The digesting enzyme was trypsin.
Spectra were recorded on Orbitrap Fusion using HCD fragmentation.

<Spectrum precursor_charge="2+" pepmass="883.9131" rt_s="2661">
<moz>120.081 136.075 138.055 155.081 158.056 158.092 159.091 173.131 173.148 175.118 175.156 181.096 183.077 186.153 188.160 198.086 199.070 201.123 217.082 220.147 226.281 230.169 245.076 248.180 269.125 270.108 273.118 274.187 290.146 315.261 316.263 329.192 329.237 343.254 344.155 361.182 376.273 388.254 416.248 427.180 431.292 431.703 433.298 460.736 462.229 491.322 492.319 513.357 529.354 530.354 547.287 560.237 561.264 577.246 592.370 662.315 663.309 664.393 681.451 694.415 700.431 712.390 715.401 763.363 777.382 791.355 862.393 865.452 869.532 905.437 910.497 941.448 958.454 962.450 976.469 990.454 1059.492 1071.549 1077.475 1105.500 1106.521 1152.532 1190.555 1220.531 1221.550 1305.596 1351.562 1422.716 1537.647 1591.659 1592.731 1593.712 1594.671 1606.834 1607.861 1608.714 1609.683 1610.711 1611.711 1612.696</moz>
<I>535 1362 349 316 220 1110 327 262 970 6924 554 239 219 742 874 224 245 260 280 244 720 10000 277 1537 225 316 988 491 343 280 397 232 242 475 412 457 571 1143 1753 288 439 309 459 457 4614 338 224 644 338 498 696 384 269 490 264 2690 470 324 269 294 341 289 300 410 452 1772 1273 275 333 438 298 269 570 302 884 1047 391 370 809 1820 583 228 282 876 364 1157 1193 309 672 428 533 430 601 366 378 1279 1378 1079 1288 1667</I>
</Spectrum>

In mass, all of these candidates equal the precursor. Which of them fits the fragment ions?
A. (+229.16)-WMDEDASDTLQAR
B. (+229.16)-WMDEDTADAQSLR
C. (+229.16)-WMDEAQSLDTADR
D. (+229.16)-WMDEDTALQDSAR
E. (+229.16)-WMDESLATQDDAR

Answer C: (+229.16)-WMDEAQSLDTADR. The b and y ion matches total 10 for A, 10 for B, 21 for C, 10 for D and 11 for E.

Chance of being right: 0.99
Annotation: 158.092 = y1-NH3 | 159.091 = imm W | 175.118 = y1 | 199.070 = internal DT-H2O | 201.123 = internal SL | 217.082 = internal DT | 230.169 = intact tag | 245.076 = internal DE | 273.118 = y2-NH3 | 290.146 = y2 | 344.155 = y3-NH3 | 361.182 = y3 | 388.254 = a1 | 416.248 = b1 | 462.229 = y4 | 547.287 = b2 | 560.237 = y5-NH3 | 577.246 = y5 | 662.315 = b3 | 763.363 = a4 | 777.382 = y7 | 791.355 = b4 | 862.393 = b5 | 905.437 = y8 | 958.454 = y9-H2O | 976.469 = y9 | 990.454 = b6 | 1059.492 = b7-H2O | 1077.475 = b7 | 1105.500 = y10 | 1190.555 = b8 | 1220.531 = y11 | 1305.596 = b9 | 1351.562 = y12 | 1592.731 = b12